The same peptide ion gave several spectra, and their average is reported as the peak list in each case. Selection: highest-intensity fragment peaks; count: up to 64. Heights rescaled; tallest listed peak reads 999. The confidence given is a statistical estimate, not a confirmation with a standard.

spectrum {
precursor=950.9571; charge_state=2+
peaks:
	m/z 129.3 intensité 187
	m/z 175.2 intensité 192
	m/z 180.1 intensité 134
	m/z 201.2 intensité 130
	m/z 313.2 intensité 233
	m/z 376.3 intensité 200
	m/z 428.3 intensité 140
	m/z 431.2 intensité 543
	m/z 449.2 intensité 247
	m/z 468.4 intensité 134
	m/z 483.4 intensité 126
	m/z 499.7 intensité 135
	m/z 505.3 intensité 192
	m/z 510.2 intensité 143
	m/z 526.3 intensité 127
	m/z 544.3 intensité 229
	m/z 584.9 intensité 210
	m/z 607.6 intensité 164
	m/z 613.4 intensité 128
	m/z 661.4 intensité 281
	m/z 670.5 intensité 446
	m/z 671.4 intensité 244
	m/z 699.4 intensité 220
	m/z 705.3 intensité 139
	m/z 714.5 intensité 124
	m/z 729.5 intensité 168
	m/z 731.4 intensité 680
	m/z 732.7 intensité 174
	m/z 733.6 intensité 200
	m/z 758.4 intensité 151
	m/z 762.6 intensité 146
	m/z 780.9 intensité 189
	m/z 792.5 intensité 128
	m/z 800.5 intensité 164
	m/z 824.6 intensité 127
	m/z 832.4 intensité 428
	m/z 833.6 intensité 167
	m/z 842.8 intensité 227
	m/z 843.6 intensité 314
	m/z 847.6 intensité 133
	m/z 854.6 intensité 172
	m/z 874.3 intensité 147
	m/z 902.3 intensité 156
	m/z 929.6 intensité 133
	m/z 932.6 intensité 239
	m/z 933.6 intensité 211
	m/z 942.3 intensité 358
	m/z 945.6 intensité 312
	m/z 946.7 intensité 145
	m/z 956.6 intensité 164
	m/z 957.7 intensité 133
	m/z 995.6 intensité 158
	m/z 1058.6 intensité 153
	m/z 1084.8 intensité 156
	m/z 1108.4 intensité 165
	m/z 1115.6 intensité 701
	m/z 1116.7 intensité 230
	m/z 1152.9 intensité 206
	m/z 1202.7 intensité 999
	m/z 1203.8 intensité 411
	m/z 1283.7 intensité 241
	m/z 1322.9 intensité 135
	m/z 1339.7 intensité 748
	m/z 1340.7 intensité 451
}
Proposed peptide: TDMTIHSGLLTPEEGGSR
Estimated probability: 99%
Elemental formula: C78H129N23O30S | Theoretical neutral mass: 1899.8996 Da | Share of listed intensity explained: 53% | Bond coverage: 11 of 17
What each peak is: 175.2: y1, 376.3: y4, 431.2: b4-H2O, 449.2: b4, 505.3: y5, 544.3: b5-H2O, 670.5: y13 2+, 699.4: b6, 731.4: y7, 758.4: a7, 832.4: y8, 942.3: prec-H2O 2+, 945.6: y9, 946.7: y9 M+1, 956.6: b9, 1058.6: y10, 1115.6: y11, 1116.7: y11 M+1, 1202.7: y12, 1203.8: y12 M+1, 1339.7: y13, 1340.7: y13 M+1

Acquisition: Organism: Zea mays. Note that fragmentation was by HCD. Fragments were measured at unit resolution, so match them within 0.5 m/z.